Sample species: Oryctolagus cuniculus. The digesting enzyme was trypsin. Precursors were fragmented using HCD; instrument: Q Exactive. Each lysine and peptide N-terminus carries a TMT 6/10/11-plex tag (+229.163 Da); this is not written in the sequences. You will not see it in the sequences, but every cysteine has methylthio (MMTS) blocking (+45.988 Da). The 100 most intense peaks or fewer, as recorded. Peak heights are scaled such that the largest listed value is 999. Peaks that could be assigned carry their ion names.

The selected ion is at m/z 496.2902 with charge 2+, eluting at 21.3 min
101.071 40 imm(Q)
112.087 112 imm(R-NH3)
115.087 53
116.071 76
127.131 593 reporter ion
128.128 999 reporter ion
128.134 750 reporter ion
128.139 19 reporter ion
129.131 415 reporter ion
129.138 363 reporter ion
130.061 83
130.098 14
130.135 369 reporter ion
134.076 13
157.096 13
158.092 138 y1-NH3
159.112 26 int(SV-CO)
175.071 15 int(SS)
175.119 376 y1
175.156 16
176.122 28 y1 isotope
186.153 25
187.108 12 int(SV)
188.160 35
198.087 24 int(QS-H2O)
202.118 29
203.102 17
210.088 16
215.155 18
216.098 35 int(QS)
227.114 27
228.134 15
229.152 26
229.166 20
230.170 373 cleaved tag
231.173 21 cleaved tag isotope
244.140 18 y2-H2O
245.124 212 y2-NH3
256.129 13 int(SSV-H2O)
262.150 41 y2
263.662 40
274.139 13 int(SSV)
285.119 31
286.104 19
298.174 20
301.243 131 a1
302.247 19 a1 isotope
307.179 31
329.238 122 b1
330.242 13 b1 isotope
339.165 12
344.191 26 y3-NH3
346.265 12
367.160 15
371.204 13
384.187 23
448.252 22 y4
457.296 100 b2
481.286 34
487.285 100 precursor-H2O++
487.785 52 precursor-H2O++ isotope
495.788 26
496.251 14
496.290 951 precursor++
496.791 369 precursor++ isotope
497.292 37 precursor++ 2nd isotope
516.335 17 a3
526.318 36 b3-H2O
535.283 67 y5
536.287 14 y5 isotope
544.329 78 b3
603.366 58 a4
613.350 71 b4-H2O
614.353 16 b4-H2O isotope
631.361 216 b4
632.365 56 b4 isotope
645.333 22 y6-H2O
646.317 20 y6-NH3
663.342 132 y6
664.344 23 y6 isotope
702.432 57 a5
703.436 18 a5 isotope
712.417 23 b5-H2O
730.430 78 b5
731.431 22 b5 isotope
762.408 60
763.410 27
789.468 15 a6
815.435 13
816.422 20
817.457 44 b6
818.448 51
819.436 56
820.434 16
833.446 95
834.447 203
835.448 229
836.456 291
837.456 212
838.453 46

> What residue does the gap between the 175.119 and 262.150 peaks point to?
Difference 87.031, in line with serine (S) (residue mass 87.032).

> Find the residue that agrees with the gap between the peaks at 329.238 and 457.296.
A difference of 128.058 is observed; it matches glutamine (Q), residue mass 128.059.

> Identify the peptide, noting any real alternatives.
VQSSVSR
Match probability: 99%

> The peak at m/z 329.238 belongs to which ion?
At m/z 329.238 the ion is b1, which denotes the first residue (V), charge 1+.

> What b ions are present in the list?
b1, b2, b3, b4, b5 and b6.

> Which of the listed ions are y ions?
y1, y2, y4, y5 and y6.

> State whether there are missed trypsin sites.
No site was missed.